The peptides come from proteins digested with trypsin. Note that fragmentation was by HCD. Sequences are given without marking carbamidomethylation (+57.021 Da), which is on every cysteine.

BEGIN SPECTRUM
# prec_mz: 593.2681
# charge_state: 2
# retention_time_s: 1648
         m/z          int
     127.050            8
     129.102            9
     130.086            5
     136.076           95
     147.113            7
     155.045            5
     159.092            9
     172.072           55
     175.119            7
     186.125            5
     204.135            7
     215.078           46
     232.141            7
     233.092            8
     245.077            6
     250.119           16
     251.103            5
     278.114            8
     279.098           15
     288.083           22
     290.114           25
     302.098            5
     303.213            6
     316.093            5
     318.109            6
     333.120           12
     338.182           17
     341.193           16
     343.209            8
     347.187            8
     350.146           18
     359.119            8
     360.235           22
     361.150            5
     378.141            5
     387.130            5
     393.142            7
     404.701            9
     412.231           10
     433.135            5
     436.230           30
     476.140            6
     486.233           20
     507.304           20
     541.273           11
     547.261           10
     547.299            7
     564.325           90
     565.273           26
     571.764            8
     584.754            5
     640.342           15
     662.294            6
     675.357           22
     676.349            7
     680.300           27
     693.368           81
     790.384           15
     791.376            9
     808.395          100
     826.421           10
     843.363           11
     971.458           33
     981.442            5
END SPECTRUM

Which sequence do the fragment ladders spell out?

The precursor sits at m/z 593.2681 with charge 2+, so the neutral mass is 1184.522 Da.

y series, read from the C-terminus, starting from water plus a proton (19.018):
y1 147.113: +128.095 = K
y2 303.213: +156.100 = R
y3 360.235: +57.022 = G
y4 507.304: +147.069 = F
y5 564.325: +57.021 = G
y6 693.368: +129.043 = E
y7 808.395: +115.027 = D
y8 971.458: +163.063 = Y
From the final y ion to the whole peptide (MH+): 214.07 = an unread stretch

b fragments, read from the N-terminus, starting with one proton (1.007):
b ion 215.078: +214.071 = an unread stretch
b ion 378.141: +163.063 = Y

Combined: <gap 214.071>YDEGFGRK. These steps give only the mass of each gap.

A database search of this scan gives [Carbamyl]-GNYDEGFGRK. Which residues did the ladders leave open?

The gap of 214.071 is [Carbamyl]-GN, calculated 214.070.
The peptide's calculated mass is 1184.521 Da.

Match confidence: almost certain, 99%
Fragment annotation: 808.395 y7, 136.076 imm. Y, 564.325 y5, 693.368 y6, 215.078 b2, 971.458 y8, 675.357 y6-H2O, 360.235 y3, 486.233 y8++, 507.304 y4, 350.146 a3, 338.182 y6-H2O++, 250.119 int. NY-CO, 790.384 y7-H2O, 279.098 int. YD, 129.102 y1-H2O, 404.701 y7++, 343.209 y3-NH3, 278.114 int. NY, 347.187 y6++, 547.299 y5-NH3, 393.142 int. NYD, 147.113 y1, 476.140 b4-NH3, 245.077 int. DE, 303.213 y2, 378.141 b3, 302.098 int. DEG, 584.754 p-NH3++, 130.086 y1-NH3, 251.103 int. YD-CO